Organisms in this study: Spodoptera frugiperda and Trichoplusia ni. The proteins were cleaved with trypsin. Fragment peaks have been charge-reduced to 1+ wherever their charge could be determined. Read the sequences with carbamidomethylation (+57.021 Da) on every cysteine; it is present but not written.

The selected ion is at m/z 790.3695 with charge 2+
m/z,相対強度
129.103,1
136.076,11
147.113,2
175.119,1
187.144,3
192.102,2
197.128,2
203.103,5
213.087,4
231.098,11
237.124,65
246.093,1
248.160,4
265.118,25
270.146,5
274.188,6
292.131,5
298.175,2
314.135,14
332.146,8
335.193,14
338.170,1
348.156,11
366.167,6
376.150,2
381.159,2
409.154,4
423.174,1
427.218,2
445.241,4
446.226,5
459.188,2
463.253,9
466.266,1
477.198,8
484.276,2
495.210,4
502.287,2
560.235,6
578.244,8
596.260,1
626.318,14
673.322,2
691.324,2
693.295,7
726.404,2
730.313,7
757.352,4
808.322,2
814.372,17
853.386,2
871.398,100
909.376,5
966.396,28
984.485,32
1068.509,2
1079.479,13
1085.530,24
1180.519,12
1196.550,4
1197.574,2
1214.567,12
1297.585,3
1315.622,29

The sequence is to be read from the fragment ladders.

In neutral form, the 2+ precursor at m/z 790.3695 has a mass of 1578.724 Da.

The y-ion series, read from the C-terminus, with a start of 19.018 (water plus a proton):
y1 147.113: +128.095 = K
y2 248.160: +101.047 = T
y3 335.193: +87.033 = S
y4 463.253: +128.060 = Q
y5 626.318: +163.065 = Y
y6 757.352: +131.034 = M
y7 814.372: +57.020 = G
y8 871.398: +57.026 = G
y9 984.485: +113.087 = L/I
y10 1085.530: +101.045 = T
y11 1214.567: +129.037 = E
y12 1315.622: +101.055 = T
From the last y ion up to MH+: 264.11 = a gap, perhaps T + Y

Reading from the N-terminal end, the b series starts at a proton (1.007):
b2 265.118: +264.111 = a gap, perhaps T + Y
b3 366.167: +101.049 = T
b4 495.210: +129.043 = E
b5 596.260: +101.050 = T

These steps get as far as <gap 264.111>TETLGGMYQSTK, leaving the gaps open. Each L may be isoleucine.

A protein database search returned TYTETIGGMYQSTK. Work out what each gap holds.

TY accounts for the 264.111 gap (calc. 264.111).
Total: 1578.724 Da calculated, 1578.724 Da from the precursor.

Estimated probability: 99%
Labelled peaks:
| m/z | ion |
|---|---|
| 871.40 | y8 |
| 237.12 | a2 |
| 984.49 | y9 |
| 1315.62 | y12 |
| 265.12 | b2 |
| 1085.53 | y10 |
| 814.37 | y7 |
| 335.19 | y3 |
| 314.14 | internal TET-H2O |
| 626.32 | y5 |
| 1214.57 | y11 |
| 348.16 | b3-H2O |
| 136.08 | imm Y |
| 231.10 | internal TE |
| 463.25 | y4 |
| 578.24 | b5-H2O |
| 332.15 | internal TET |
| 477.20 | b4-H2O |
| 366.17 | b3 |
| 292.13 | internal YQ |
| 446.23 | y4-NH3 |
| 203.10 | internal TE-CO |
| 213.09 | internal TE-H2O |
| 1196.55 | y11-H2O |
| 757.35 | y6 |
| 248.16 | y2 |
| 445.24 | y4-H2O |
| 495.21 | b4 |
| 409.15 | internal GGMY |
| 147.11 | y1 |
| 853.39 | y8-H2O |
| 1068.51 | y10-NH3 |
| 691.32 | b6-H2O |
| 129.10 | y1-H2O |
| 338.17 | a3 |
| 246.09 | internal GGM |
| 596.26 | b5 |